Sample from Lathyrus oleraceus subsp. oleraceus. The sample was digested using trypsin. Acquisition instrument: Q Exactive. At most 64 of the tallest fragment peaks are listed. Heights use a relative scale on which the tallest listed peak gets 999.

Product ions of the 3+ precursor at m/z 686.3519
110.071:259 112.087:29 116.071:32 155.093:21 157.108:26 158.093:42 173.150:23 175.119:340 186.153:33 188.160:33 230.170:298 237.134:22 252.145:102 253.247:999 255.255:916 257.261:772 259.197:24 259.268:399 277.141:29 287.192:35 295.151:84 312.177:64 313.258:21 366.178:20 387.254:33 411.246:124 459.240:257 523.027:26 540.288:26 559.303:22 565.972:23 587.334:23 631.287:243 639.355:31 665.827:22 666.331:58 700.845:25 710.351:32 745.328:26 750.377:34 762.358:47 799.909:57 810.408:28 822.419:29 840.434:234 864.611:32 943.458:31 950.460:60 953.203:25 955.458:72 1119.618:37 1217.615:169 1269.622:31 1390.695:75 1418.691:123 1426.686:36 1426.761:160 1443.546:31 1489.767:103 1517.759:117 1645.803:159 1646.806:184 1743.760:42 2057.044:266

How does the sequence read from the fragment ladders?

The precursor m/z of 686.3519 at charge 3+ translates to a neutral mass of 2056.034 Da.

For the y series, read from the C-terminus and start from water plus a proton (19.018):
y1 175.119: +156.101 = R
y2 312.177: +137.058 = H
y3 411.246: +99.069 = V
y4 540.288: +129.042 = E
y5 639.355: +99.067 = V
y7 840.434: +201.079 = a gap that may be N + S (this step gives no order)
y8 955.458: +115.024 = D
y10 1426.761: +471.303 = a gap that may be K(+229.16) + N (this step gives no order)
From the last y ion up to MH+: 630.28 = a gap, left open

b series, N-terminal residue first, counted from a proton (1.007):
b1 287.192: +286.185 = G with the terminal +229.16
b3 459.240: +172.048 = a gap that may be D + G (this step gives no order)
b5 631.287: +172.047 = a gap that may be D + G (this step gives no order)
b6 745.328: +114.041 = N
b8 1217.615: +472.287 = a gap that may be D + K(+229.16) (this step gives no order)
b10 1418.691: +201.076 = a gap that may be N + S (this step gives no order)
b11 1517.759: +99.068 = V
b12 1646.806: +129.047 = E
Spacing between the final b ion and MH+ minus water: 392.22 = a gap, left open

The complement of y 955.458 lies 357.26 from b 745.328: K(+229.16)

The steps fix [TMT6plex]-G<gap 172.048><gap 172.047>NK[TMT6plex]D<gap 201.076>VEVHR, where a mass stands for residues that they leave open.

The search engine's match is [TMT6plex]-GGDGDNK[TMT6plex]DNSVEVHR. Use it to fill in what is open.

GD accounts for the 172.048 gap (calc. 172.048).
GD accounts for the 172.047 gap (calc. 172.048).
NS accounts for the 201.076 gap (calc. 201.075).
The peptide's calculated mass is 2056.034 Da.

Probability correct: 0.99
Peak assignments: immonium H at 110.071; immonium R-NH3 at 112.087; y1-H2O at 157.108; y1-NH3 at 158.093; y1 at 175.119; whole tag at 230.170; a1 at 259.197; b1 at 287.192; y2-NH3 at 295.151; y2 at 312.177; int EVH at 366.178; y3 at 411.246; b3 at 459.240; y4 at 540.288; int DNK[TMT6plex] at 587.334; b5 at 631.287; y5 at 639.355; b9++ at 666.331; b10-H2O++ at 700.845; b6 at 745.328; b11-H2O++ at 750.377; y12++ at 799.909; y7-H2O at 822.419; y7 at 840.434; y8 at 955.458; b8 at 1217.615; a10 at 1390.695; b10 at 1418.691; y10 at 1426.761; a11 at 1489.767; b11 at 1517.759; b12 at 1646.806; precursor at 2057.044